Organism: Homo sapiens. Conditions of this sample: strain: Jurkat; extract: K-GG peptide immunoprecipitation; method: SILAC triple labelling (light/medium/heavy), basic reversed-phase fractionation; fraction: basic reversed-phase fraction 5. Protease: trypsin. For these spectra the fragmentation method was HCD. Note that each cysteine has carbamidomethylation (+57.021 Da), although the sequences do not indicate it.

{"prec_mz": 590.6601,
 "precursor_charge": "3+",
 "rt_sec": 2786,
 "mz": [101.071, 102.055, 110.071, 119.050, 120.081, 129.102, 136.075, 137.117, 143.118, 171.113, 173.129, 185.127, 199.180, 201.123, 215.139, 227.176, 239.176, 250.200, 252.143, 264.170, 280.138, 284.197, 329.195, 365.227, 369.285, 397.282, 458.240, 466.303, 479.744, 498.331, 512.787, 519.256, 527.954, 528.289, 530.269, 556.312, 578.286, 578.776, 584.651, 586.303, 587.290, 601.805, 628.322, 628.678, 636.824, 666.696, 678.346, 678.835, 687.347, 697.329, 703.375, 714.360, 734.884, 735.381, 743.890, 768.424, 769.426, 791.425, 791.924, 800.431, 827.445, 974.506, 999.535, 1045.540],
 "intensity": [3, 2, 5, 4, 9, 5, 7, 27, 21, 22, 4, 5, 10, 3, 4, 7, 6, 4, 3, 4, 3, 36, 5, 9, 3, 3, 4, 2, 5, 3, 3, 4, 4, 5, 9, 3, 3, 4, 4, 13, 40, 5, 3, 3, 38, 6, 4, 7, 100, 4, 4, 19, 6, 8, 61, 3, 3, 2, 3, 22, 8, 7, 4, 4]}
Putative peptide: GLLLTVNTSSQNGRPGR, near certain, 99%
Modifications: none | Monoisotopic mass: 1768.9544 Da | Order taken from the database: G1-L2, S9-R14, P15-R17
Ion assignments:
- y(13)(2+), 687.347
- y(14)(2+), 743.890
- y(11)(2+), 587.290
- y(12)(2+), 636.824
- b(3), 284.197
- y(15)(2+), 800.431
- b(2), 171.113
- a(2), 143.118
- int. LL-CO, 199.180
- y(10)(2+), 530.269
- y(14)-NH3(2+), 735.381
- y(13)-NH3(2+), 678.835
- int. LL, 227.176
- y(14)-H2O(2+), 734.884
- y(9)(2+), 479.744
- y(3), 329.195
- int. TV-CO, 173.129
- precursor-H2O(3+), 584.651
- y(13)-H2O(2+), 678.346
- y(11)-NH3(2+), 578.776
- int. LT, 215.139
- b(4), 397.282
- a(4), 369.285
- int. TV, 201.123
- y(15)-NH3(2+), 791.924
- b(5), 498.331
- imm(Q), 101.071
- y(11)-H2O(2+), 578.286
- y(15)-H2O(2+), 791.425